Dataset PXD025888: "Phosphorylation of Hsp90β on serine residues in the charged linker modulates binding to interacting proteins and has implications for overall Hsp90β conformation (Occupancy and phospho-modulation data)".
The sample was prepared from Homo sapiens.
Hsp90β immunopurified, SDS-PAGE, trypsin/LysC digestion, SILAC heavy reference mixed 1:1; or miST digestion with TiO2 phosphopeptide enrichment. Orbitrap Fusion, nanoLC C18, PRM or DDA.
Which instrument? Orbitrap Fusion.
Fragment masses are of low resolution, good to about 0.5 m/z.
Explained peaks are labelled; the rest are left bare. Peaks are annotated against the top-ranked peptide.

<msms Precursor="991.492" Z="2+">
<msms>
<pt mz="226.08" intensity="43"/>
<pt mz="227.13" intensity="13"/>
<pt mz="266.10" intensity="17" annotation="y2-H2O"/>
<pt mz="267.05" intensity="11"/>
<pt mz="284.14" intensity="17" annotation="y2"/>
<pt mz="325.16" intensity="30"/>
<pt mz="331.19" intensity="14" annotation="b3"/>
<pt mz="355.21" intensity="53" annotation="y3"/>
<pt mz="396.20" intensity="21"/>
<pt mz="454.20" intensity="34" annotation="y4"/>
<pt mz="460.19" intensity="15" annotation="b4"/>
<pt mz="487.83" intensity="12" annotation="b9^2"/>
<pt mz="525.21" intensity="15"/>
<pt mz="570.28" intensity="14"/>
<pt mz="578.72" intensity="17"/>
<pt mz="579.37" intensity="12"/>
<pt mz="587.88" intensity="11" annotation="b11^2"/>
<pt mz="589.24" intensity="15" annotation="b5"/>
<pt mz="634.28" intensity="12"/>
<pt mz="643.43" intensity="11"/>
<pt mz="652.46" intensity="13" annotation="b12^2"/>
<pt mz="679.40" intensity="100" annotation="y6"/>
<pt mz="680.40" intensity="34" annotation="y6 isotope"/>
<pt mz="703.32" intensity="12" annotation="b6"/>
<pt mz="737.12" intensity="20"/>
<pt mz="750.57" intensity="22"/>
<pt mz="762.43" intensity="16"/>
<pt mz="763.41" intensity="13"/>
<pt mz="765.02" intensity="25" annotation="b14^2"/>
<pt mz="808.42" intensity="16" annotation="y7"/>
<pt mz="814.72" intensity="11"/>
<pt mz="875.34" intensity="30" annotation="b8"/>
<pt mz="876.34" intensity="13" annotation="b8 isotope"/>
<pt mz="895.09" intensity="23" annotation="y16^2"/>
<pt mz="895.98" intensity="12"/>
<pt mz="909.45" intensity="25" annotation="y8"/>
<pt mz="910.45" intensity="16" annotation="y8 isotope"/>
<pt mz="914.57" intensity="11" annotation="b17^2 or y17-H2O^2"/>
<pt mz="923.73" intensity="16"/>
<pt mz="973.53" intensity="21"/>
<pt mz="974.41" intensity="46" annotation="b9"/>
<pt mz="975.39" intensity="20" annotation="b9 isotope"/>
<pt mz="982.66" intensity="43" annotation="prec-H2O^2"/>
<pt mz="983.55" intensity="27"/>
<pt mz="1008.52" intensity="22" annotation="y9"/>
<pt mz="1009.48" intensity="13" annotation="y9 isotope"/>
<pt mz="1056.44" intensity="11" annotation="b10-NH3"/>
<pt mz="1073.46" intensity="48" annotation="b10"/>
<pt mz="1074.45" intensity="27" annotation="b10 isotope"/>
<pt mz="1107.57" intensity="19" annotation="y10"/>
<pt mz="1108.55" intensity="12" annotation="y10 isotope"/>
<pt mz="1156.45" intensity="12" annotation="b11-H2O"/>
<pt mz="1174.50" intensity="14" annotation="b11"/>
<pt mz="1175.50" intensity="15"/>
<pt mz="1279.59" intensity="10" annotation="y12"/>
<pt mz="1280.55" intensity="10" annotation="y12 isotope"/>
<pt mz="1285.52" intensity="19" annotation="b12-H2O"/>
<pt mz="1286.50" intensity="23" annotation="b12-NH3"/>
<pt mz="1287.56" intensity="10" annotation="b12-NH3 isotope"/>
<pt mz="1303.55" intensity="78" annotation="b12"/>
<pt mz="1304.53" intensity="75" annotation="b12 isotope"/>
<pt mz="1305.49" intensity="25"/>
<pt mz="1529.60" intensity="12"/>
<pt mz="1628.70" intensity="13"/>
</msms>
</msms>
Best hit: K(+8)GHEENGDVVTEPQVAEK(+8) (prob. 99%)
Mods: a heavy SILAC label on K1 and a heavy SILAC label on K18 | Chemical formula: C70[13C]12H132N20[15N]4O32 | Matched intensity: 71% | Taxon: Homo sapiens | Precursor neutral mass: 1980.969 Da | Residues whose order the peaks leave open: K1-G2, G7-D8, P13-Q14, E17-K18